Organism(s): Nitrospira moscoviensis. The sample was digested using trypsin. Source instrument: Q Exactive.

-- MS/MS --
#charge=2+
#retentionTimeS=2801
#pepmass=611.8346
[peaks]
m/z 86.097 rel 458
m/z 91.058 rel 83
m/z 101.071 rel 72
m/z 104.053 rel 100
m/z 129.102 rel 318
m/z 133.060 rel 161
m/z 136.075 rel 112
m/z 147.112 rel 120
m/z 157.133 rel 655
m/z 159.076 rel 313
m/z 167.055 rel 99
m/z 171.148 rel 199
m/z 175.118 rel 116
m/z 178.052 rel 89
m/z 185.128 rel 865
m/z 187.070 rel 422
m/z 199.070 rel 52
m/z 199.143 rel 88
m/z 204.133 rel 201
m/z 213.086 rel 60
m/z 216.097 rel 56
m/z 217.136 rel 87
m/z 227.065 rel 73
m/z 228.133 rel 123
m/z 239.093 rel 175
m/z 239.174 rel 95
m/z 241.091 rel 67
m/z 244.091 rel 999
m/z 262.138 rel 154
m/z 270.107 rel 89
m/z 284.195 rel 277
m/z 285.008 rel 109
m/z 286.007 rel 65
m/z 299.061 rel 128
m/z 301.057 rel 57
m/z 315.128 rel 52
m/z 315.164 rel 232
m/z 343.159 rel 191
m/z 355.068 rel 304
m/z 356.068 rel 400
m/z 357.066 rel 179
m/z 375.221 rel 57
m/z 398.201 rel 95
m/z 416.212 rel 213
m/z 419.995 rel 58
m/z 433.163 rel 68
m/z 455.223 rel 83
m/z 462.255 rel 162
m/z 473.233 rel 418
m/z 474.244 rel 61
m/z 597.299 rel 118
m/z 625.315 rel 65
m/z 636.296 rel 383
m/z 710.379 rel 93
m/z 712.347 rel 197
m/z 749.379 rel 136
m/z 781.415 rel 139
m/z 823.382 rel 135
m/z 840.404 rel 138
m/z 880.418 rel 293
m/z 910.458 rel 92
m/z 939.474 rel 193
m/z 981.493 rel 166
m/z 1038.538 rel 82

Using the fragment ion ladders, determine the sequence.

A neutral mass of 1221.655 Da follows from the precursor at m/z 611.8346 with charge 2+.

Reading the y ions from the C-terminus, with water plus a proton (19.018) as the start:
y1 147.112: +128.094 = K
y2 262.138: +115.026 = D
y3 375.221: +113.083 = L/I
y4 462.255: +87.034 = S
y5 625.315: +163.060 = Y
y6 712.347: +87.032 = S
y7 840.404: +128.057 = Q
y8 939.474: +99.070 = V
y9 1038.538: +99.064 = V
Interval from the last y ion to the full peptide (MH+): 184.12 = maybe A + L/I; order not shown

b series, read from the N-terminus, starting from a proton (1.007):
b2 185.128: +184.121 = maybe A + L/I; order not shown
b3 284.195: +99.067 = V

These singly charged ions give only part of the sequence: [184.121]VVQSYSLDK. I and L are not distinguished.

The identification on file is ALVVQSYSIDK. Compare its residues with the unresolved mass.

184.121: AL, 184.121 by calculation
The whole peptide comes to 1221.661 Da, against 1221.655 measured.

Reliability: 99%
Labelled peaks: b2 = 185.128; a2 = 157.133; Imm-L/I = 86.097; y1-H2O = 129.102; b3 = 284.195; int. VQS = 315.164; y6 = 712.347; y8 = 939.474; y4 = 462.255; y2 = 262.138; y7 = 840.404; y7-NH3 = 823.382; y1 = 147.112; Imm-Y = 136.075; y9 = 1038.538; Imm-Q = 101.071; y5 = 625.315; y3 = 375.221
Probable second peptide in the scan: DAGVMIYGPDGK (2+), giving b2 = 187.070; y2 = 204.133; b3 = 244.091; b4 = 343.159; y4 = 416.212; y5 = 473.233; y6 = 636.296; y7 = 749.379; y8 = 880.418